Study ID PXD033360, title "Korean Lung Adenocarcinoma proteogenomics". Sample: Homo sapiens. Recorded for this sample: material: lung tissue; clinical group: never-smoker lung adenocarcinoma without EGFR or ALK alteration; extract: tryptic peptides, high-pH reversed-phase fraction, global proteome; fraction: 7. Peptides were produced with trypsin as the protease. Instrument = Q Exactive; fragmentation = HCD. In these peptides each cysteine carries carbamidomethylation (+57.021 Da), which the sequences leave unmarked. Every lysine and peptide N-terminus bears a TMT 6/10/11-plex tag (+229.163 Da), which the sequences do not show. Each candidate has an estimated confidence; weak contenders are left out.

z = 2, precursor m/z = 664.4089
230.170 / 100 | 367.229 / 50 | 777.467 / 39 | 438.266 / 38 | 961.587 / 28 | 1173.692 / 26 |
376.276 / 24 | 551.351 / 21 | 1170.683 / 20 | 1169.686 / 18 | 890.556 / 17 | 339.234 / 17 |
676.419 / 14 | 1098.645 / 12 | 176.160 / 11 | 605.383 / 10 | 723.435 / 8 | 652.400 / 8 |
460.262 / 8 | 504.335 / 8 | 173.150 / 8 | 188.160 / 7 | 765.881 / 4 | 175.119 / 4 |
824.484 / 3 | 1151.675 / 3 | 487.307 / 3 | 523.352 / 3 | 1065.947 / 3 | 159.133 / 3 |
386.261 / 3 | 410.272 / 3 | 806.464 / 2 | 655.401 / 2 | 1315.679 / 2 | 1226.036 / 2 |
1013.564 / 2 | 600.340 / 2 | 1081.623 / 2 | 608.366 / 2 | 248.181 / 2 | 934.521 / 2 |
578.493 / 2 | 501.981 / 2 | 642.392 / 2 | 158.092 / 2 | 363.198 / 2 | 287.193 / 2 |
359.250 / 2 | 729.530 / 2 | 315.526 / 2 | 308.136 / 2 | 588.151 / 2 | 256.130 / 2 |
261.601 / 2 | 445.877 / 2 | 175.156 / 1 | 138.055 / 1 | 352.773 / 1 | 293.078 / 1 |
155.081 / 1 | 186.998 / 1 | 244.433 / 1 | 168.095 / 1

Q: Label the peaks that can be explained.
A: 376.276 y1, 504.335 y2, 605.383 y3, 676.419 y4, 777.467 y5, 890.556 y6, 961.587 y7, 367.229 b1, 438.266 b2, 551.351 b3, 652.400 b4, 723.435 b5, 824.484 b6, 359.250 y1-17, 487.307 y2-17, 339.234 a1, 410.272 a2, 523.352 a3, 655.401 parent-18^2, 230.170 tag ion

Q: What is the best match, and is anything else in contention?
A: HAITATQK
Conf.: 0.99

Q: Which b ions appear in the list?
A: b1, b2, b3, b4, b5 and b6.

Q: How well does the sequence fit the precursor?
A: Calc. m/z 664.4085, error +0.5 ppm.